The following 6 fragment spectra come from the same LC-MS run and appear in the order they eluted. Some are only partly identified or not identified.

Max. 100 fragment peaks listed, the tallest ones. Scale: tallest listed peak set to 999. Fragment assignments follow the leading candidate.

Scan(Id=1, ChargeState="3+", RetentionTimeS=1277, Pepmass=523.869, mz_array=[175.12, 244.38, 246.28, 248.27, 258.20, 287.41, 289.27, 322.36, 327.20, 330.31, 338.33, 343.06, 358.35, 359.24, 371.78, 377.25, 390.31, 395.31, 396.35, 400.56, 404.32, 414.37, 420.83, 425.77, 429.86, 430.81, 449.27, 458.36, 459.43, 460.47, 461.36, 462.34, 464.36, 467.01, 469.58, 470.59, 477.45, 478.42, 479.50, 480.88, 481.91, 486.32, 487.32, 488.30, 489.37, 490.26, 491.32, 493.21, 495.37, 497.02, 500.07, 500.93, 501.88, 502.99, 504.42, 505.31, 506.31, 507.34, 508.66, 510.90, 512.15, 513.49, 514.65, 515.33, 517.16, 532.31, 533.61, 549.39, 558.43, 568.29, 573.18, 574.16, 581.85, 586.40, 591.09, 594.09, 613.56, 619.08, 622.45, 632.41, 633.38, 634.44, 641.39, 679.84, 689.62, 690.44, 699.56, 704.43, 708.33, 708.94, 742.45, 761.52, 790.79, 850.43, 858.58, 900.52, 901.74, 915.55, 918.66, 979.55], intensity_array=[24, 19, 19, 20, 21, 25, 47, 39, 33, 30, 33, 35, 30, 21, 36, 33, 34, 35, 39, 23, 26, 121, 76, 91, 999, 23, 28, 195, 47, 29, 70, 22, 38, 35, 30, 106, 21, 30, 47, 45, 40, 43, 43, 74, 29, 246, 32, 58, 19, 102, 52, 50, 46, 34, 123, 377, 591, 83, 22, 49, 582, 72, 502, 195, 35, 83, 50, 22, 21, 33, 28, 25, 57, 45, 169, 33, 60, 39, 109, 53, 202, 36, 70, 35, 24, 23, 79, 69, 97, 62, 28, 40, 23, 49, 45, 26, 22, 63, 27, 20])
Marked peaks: y1 (175.12); y3 (289.27); y4 (390.31); y5 (504.42); y7 (742.45); y12^2 (622.45); y14^2 (708.33); b4 (327.20); b10^2 (490.26); y6 or b12^2 (591.09)
ID: GPGDGAEEDESNTGGR with a sodium ion in place of a proton (+21.982 Da) (unlocalised)
Assignment confidence: 0.40

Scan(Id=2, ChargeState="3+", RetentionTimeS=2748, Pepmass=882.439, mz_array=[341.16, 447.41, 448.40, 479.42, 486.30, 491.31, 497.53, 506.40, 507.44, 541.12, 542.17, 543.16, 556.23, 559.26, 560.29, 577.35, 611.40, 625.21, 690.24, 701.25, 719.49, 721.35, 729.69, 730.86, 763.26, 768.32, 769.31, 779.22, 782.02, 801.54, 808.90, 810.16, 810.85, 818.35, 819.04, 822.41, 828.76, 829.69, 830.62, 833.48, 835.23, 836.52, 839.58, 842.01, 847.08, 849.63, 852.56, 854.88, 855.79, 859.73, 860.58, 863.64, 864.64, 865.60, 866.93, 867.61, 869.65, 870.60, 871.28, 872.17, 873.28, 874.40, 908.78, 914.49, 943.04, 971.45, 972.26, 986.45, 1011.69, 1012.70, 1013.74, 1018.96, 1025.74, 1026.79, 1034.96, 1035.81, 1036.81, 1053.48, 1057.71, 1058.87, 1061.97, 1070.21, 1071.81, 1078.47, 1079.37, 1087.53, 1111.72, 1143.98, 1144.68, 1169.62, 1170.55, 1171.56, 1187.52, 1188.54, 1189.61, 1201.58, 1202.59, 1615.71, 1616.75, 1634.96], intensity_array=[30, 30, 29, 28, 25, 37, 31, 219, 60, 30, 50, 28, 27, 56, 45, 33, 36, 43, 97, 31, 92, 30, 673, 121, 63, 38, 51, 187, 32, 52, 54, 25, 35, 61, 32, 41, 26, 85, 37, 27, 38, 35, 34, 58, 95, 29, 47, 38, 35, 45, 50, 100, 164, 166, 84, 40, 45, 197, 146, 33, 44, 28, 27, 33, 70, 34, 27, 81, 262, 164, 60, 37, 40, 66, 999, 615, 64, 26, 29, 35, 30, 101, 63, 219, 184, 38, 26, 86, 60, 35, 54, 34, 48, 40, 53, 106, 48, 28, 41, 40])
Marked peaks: y7 (818.35); y10 (1111.72); y13^2 (729.69); y14^2 (779.22); y17^2 (943.04); y18^2 (986.45); y19^2 (1034.96); y20^2 (1078.47); y20^3 (719.49); y21^2 (1143.98); b11 (1187.52); b17^2 (914.49); b22^2 or y22^2 (1201.58); b11+i (1188.54)
ID: ENDMSPSNNVVPIHVPPTTEN[Deamidated]KPK
Assignment confidence: 0.60

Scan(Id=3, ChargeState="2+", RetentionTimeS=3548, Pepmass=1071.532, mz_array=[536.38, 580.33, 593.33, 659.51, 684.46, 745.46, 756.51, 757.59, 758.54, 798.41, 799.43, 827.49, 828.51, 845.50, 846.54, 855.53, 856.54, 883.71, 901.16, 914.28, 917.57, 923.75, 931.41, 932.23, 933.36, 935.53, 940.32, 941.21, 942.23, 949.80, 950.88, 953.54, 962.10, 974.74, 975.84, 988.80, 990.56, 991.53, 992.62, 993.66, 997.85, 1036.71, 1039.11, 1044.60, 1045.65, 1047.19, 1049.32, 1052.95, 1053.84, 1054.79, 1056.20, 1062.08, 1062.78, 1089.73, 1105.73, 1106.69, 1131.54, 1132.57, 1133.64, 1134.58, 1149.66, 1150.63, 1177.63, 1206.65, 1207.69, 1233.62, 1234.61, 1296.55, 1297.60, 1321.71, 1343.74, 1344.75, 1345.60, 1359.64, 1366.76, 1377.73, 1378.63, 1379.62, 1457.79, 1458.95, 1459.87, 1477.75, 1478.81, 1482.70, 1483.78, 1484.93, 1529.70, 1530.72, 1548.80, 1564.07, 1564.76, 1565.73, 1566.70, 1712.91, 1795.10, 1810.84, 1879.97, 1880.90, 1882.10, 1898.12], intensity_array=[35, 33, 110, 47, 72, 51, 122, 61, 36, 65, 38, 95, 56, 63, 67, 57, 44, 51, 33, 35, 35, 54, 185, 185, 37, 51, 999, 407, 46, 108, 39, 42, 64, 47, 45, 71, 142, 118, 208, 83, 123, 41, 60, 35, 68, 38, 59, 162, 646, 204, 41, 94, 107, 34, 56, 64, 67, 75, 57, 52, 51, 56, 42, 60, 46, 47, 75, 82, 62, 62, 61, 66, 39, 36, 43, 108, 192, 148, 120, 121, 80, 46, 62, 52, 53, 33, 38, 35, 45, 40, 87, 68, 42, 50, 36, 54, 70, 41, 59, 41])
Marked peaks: y6 (659.51); y7 (845.50); y8 (992.62); y9 (1105.73); y10 (1206.65); y11 (1343.74); y12 (1457.79); y17^2 (940.32); b7 (684.46); b8 (798.41); b9 (935.53); b11 (1149.66); b12 (1296.55); b13 (1482.70); b16 (1810.84); b17 (1898.12); b17^2 (949.80); y7-H2O (827.49); b9-H2O (917.57); b11-H2O (1131.54); b11-NH3 (1132.57); b17-H2O (1879.97); y18^2 or b18^2 (997.85); precursor-H2O^2 (1062.08); b8+i (799.43); y8+i (993.66); b11-NH3+i (1133.64); y10+i (1207.69); b12+i (1297.60); y12+i (1458.95); b13+i (1483.78)
ID: FN[Deamidated]GGGHINHTIFWTNLSPK selected as M+1
Assignment confidence: 0.90
PTMs: deamidation on N2
Formula: C99H141N27O27
Calculated mass: 2140.0490 Da
Share of listed intensity explained: 37%
Backbone bonds with an ion: 10 of 18
Protein match: Superoxide dismutase [Mn], mitochondrial (Sod2, P09671)

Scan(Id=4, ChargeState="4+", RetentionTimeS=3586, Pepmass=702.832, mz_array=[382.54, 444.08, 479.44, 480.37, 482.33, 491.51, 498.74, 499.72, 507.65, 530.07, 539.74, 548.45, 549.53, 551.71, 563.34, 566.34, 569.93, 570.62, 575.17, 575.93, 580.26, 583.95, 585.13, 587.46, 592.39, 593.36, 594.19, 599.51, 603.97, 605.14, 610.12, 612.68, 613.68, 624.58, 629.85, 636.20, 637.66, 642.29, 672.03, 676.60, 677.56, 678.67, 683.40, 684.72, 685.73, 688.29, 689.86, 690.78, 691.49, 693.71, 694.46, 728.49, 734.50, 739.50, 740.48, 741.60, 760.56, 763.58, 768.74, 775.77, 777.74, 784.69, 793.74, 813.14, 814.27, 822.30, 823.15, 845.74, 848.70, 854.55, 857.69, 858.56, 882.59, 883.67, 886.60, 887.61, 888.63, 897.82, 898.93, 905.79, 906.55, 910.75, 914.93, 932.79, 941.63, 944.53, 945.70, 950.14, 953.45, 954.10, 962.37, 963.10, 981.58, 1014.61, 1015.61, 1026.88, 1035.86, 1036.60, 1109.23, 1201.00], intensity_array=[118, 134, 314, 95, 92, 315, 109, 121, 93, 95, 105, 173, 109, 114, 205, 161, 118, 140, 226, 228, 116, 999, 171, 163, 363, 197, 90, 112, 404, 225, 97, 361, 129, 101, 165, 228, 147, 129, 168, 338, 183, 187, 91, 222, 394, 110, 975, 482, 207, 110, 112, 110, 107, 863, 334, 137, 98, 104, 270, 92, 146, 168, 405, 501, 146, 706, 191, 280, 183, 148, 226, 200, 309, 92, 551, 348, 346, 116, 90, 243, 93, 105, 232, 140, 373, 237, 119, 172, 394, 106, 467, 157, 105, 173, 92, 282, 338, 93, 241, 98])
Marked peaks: y4 (479.44); y5 (592.39); y6 (739.50); y7 (886.60); y8 (1014.61); y14^2 (793.74); y15^2 (822.30); y16^2 (857.69); y18^2 (950.14); b6 (563.34); b7 (676.60); b8 (763.58); b8^2 (382.54); b10 (981.58); b10^2 (491.51); b11^2 (548.45); b12^2 (583.95); b13^2 (612.68); b16^2 (768.74); b18^2 (854.55); b20^2 (962.37); b21^2 (1035.86); b22^2 (1109.23); y4+i (480.37); b7+i (677.56); y6+i (740.48); y7+i (887.61); y8+i (1015.61)
ID: HTGPGILSM[Oxidation]ANAGPNTN[Deamidated]GSQFFIC[Carbamidomethyl]TAK
Assignment confidence: 0.70
Other candidates: HTGPGILSM[Oxidation]ANAGPN[Deamidated]TNGSQFFIC[Carbamidomethyl]TAK (0.20)
Protein match: Peptidyl-prolyl cis-trans isomerase A (Ppia, P17742)

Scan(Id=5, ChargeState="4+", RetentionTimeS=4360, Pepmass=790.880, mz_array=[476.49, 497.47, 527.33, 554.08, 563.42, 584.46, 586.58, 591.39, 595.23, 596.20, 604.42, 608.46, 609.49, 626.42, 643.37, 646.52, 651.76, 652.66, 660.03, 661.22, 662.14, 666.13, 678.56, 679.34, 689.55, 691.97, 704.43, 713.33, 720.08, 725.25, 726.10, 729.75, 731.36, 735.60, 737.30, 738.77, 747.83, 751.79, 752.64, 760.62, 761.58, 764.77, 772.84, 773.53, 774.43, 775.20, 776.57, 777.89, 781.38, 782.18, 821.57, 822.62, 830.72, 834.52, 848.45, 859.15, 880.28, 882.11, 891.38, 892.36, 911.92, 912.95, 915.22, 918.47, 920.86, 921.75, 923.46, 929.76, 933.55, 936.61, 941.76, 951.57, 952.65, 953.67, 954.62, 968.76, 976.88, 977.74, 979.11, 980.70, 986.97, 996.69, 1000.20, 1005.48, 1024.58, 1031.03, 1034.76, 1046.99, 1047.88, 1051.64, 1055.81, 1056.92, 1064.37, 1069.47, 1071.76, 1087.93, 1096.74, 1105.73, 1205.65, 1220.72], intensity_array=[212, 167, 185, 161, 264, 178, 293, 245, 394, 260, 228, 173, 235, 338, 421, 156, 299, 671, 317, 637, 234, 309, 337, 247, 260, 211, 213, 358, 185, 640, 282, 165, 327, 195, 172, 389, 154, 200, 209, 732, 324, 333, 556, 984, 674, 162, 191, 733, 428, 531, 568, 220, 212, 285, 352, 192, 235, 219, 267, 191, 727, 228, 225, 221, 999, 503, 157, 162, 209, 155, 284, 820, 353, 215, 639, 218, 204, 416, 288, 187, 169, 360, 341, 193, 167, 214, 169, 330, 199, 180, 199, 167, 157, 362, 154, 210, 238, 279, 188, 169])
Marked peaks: y5 (563.42); y6 (678.56); y8 (951.57); y17^2 (920.86); b7 (891.38); b15^2 (834.52); b17^2 (941.76); b18^2 (1005.48); b20^2 (1105.73); b7+i (892.36); y8+i (952.65)
ID: GQ[Deamidated]FHEYQESTIGAAFLTQTVC[Carbamidomethyl]LDDTTVK
Assignment confidence: 0.35
Other candidates: GQFHEYQ[Deamidated]ESTIGAAFLTQTVC[Carbamidomethyl]LDDTTVK (0.35); GQFHEYQESTIGAAFLTQ[Deamidated]TVC[Carbamidomethyl]LDDTTVK (0.15); GQFHEYQESTIGAAFLTQTVC[Carbamidomethyl]LDDTTVK selected as M+1 (0.10)
Protein match: Ras-related protein Rab-5C (Rab5c, P35278)

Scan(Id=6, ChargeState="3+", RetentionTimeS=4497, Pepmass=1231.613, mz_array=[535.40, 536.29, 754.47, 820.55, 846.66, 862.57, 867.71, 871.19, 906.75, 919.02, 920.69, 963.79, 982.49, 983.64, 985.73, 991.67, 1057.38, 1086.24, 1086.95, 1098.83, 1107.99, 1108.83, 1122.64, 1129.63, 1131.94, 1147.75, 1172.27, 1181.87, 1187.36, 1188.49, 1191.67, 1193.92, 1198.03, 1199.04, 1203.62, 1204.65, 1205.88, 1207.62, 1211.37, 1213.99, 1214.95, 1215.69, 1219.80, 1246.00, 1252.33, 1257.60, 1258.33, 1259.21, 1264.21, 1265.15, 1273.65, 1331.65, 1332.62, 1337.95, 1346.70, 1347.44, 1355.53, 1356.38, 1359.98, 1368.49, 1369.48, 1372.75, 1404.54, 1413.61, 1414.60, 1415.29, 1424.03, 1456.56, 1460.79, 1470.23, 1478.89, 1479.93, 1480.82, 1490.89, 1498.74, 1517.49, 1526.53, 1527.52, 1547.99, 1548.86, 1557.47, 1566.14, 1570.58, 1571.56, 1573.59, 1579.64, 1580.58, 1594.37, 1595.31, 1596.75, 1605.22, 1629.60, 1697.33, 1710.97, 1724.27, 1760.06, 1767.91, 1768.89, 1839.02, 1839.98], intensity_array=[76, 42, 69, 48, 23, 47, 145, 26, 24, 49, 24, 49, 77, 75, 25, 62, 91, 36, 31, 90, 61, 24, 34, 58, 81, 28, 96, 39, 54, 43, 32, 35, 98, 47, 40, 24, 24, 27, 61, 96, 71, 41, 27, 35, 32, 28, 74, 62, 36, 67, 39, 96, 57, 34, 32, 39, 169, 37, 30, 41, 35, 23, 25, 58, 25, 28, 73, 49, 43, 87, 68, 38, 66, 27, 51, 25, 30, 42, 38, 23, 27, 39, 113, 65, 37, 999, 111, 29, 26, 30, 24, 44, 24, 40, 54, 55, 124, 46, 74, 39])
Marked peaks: none made
ID: no confident match

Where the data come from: Sample: Mus musculus. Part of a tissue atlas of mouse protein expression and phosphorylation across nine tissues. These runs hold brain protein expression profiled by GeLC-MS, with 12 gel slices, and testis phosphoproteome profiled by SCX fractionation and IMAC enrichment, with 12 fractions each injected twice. Sample details: run type: fraction series; material: brain; extract: whole proteome, in-gel tryptic digest; fraction: 11. Proteolysis was carried out with trypsin. Measured on LTQ Orbitrap (CID). The fragment scans are low resolution (about ±0.5 m/z).